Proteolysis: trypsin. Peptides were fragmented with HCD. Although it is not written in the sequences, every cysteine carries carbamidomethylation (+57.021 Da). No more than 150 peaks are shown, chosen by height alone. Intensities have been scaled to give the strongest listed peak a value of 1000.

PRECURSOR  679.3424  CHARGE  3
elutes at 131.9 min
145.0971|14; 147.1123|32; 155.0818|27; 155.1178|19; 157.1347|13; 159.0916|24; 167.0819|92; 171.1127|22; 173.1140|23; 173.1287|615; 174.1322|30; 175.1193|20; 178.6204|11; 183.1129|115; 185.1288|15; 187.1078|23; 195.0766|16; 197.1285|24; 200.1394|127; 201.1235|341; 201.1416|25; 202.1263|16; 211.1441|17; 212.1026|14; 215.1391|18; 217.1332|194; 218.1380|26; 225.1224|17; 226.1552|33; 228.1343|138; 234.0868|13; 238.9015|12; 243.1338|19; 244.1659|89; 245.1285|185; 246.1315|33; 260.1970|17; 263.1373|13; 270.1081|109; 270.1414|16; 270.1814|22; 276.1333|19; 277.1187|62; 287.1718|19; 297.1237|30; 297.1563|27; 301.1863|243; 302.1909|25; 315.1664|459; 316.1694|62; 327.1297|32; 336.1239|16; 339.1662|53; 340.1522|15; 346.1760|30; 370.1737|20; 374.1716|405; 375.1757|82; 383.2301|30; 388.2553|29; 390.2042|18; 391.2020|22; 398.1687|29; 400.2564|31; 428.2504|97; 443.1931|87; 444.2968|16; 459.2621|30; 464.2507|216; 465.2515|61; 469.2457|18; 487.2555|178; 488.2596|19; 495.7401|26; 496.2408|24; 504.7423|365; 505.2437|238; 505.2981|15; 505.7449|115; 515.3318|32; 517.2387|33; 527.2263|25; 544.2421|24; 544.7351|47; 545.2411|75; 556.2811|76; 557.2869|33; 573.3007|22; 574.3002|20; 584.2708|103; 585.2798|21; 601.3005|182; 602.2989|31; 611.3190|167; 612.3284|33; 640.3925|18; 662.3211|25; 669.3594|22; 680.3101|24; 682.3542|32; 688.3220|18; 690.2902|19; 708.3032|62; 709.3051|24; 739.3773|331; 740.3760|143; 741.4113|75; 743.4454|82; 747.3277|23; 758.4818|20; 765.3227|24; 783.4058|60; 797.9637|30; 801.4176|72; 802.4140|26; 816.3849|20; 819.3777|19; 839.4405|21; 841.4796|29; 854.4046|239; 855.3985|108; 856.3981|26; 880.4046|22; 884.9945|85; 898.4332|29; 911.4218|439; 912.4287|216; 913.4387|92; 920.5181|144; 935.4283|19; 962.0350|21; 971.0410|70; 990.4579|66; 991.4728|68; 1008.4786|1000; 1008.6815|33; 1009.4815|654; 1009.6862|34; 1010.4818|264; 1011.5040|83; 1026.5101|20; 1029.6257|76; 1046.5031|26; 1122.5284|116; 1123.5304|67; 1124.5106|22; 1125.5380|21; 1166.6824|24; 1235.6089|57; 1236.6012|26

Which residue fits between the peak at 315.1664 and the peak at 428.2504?
The residue matching the gap of 113.0840 is leucine or isoleucine (L/I), residue mass 113.0841.

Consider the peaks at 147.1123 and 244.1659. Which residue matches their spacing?
The interval measures 97.0536 and matches proline (P), residue mass 97.0528.

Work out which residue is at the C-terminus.
K (lysine).

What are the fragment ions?
1008.4786 y10+ | 1009.4815 y10+ M+1 | 173.1287 a2+ | 315.1664 b3+ | 911.4218 y9+ | 374.1716 internal-PFE | 504.7423 y10++ | 201.1235 b2+ | 739.3773 y7+ | 1010.4818 y10+ M+2 | 301.1863 y3+ | 854.4046 y8+ | 505.2437 y10++ M+1 | 912.4287 y9+ M+1 | 464.2507 y4+ | 217.1332 internal-PF-CO | 245.1285 internal-PF | 601.3005 internal-PFELN | 487.2555 internal-LPFE | 611.3190 y5+ | 740.3760 y7+ M+1 | 228.1343 internal-LN | 200.1394 internal-LN-CO | 1122.5284 y11+ | 183.1129 b2-H2O+ | 505.7449 y10++ M+2 | 270.1081 internal-PGD | 428.2504 b4+ | 913.4387 y9+ M+2 | 244.1659 y2+ | 375.1757 internal-PFE M+1 | 801.4176 b7+ | 1123.5304 y11+ M+1 | 316.1694 b3+ M+1 | 277.1187 internal-FE | 465.2515 y4+ M+1 | 783.4058 b7-H2O+ | 1235.6089 y12+ | 226.1552 y2-H2O+ | 246.1315 internal-PF M+1 | 147.1123 y1+ | 327.1297 internal-PGDG | 682.3542 y6+ | 400.2564 a4+ | 602.2989 internal-PFELN M+1 | 174.1322 a2+ M+1 | 398.1687 internal-PGDGA | 155.0818 internal-PG | 297.1563 b3-H2O+ | 495.7401 y10-H2O++ | 802.4140 b7+ M+1 | 218.1380 internal-PF-CO M+1 | 201.1416 internal-LN-CO M+1 | 302.1909 y3+ M+1 | 496.2408 y10-H2O++ M+1 | 243.1338 internal-EL | 287.1718 a3+ | 488.2596 internal-LPFE M+1 | 276.1333 internal-GAF | 215.1391 internal-EL-CO | 390.2042 internal-FEL | 225.1224 internal-EL-H2O | 211.1441 internal-LP | 202.1263 b2+ M+1 | 212.1026 internal-NP

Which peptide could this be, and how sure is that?
1. SLNLPFELNPGDGAFYGPK (99%)

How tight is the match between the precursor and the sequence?
Error +0.1 ppm vs. calculated m/z 679.3423.

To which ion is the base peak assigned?
The peak at m/z 1008.4786 comes from y10+, that is, the last 10 residues (PGDGAFYGPK), charge 1+.